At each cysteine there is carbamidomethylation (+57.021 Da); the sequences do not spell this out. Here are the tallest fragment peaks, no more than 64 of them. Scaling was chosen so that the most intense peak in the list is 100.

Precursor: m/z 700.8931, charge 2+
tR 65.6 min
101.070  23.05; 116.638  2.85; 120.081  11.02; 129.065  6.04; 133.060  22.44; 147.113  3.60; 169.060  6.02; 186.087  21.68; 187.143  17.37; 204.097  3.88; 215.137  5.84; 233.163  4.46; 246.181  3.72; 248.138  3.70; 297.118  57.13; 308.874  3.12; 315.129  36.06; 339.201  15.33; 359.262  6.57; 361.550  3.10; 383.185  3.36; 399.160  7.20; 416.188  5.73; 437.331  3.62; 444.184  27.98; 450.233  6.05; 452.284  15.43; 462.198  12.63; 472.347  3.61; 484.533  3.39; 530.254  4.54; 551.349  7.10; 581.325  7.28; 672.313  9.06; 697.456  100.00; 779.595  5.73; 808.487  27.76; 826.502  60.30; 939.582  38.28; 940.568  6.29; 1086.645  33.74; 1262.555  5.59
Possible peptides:
* EGQFIEPGALIVK - 0.99
Mods: none; Theoretical neutral mass: 1399.7711 Da; Precursor mass error: +0.4 ppm; Share of listed intensity explained: 79%; Bonds covered: 8 of 12; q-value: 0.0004; Source protein: Uncharacterized protein (GSPATT00001876001, A0D718); Position in protein: 651-663; Taxon: Paramecium tetraurelia; Precursor neutral mass: 1399.772 Da; Order not fixed by the main ion series: E1-Q3, P7-A9
Ions assigned: 101.070 Q immonium, 120.081 F immonium, 129.065 int GA, 147.113 y1, 169.060 b2-H2O, 186.087 int GQ, 246.181 y2, 297.118 b3-H2O, 315.129 b3, 339.201 int PGAL, 359.262 y3, 444.184 b4-H2O, 452.284 int PGALI, 462.198 b4, 472.347 y4, 551.349 int PGALIV, 697.456 y7, 808.487 y8-H2O, 826.502 y8, 939.582 y9, 1086.645 y10

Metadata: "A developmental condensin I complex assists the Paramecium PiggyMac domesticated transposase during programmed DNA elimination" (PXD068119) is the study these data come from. The sample was prepared from Paramecium tetraurelia. Digestion: trypsin. Spectra were acquired on timsTOF Pro 2.